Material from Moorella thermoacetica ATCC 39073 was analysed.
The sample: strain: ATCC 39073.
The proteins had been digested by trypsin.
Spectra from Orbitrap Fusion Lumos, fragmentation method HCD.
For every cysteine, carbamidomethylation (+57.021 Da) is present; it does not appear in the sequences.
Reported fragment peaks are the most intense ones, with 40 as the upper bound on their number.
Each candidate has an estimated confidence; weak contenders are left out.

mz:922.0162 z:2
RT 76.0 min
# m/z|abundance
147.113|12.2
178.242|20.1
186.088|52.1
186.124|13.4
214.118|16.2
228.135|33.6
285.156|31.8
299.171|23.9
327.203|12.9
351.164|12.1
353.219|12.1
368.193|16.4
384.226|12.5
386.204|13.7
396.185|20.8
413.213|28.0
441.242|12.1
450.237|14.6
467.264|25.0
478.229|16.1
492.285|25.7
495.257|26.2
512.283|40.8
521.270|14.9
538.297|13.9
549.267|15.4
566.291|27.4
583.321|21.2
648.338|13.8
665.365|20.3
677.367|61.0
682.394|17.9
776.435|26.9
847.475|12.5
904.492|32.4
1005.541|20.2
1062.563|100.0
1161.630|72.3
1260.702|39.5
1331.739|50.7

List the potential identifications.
{"ANLNVAVVGTGAVGQTMLK": "very likely, 90%"}

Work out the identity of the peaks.
y1 = 147.113; b2 = 186.088; internal NV-CO = 186.124; internal NV = 214.118; internal NL = 228.135; internal NVA = 285.156; b3 = 299.171; internal LNV = 327.203; internal NVAV = 384.226; internal VGQT = 386.204; b4-NH3 = 396.185; b4 = 413.213; y4 = 492.285; b5-NH3 = 495.257; b5 = 512.283; b6-NH3 = 566.291; b6 = 583.321; b7-NH3 = 665.365; y6 = 677.367; b7 = 682.394; y7 = 776.435; y8 = 847.475; y9 = 904.492; y10 = 1005.541; y11 = 1062.563; y12 = 1161.630; y13 = 1260.702; y14 = 1331.739

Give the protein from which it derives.
Aspartate-semialdehyde dehydrogenase (asd, Q2RJK9), residues 2 to 20 (shared; other genes: 1).

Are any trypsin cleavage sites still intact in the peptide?
Missed sites: 0.

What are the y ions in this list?
y1, y4, y6, y7, y8, y9, y10, y11, y12, y13 and y14.